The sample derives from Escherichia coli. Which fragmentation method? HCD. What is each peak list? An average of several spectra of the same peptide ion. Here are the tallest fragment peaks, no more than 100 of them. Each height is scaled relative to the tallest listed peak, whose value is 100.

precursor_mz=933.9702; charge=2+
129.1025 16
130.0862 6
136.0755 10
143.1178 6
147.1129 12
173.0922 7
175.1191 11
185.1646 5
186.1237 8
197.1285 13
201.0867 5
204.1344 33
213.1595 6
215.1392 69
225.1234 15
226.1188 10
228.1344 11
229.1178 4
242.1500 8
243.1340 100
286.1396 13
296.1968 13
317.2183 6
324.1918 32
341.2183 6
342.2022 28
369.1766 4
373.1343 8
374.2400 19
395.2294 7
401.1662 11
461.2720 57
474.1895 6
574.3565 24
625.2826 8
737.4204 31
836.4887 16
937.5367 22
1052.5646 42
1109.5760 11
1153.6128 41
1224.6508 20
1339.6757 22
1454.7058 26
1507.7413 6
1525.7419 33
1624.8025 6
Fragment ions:
y(1)-H2O: 129.1025
y(1)-NH3: 130.0862
Y immonium: 136.0755
y(1): 147.1129
AT internal: 173.0922
LV-CO internal: 185.1646
y(2)-H2O: 186.1237
y(2): 204.1344
LV internal: 213.1595
a(2): 215.1392
b(2)-H2O: 225.1234
GIG internal: 228.1344
b(2): 243.1340
VAD internal: 286.1396
y(3): 317.2183
b(3)-H2O: 324.1918
b(3): 342.2022
ADDA internal: 373.1343
y(4): 374.2400
b(4)-H2O: 395.2294
VADD internal: 401.1662
y(5): 461.2720
y(6): 574.3565
b(6)-H2O: 625.2826
y(7): 737.4204
y(8): 836.4887
y(9): 937.5367
y(10): 1052.5646
y(11): 1153.6128
y(12): 1224.6508
y(13): 1339.6757
y(14): 1454.7058
y(15)-H2O: 1507.7413
y(15): 1525.7419
y(16): 1624.8025
Shortlist:
1. ELVADDATN(deam)TVYISGIGK | 99%
Chemical formula: C81H131N19O31; Monoisotopic mass: 1865.9258 Da; Cleavages seen: 16 of 17; Protein: Uncharacterized protein YncE (yncE, P76116); Residues: 145-162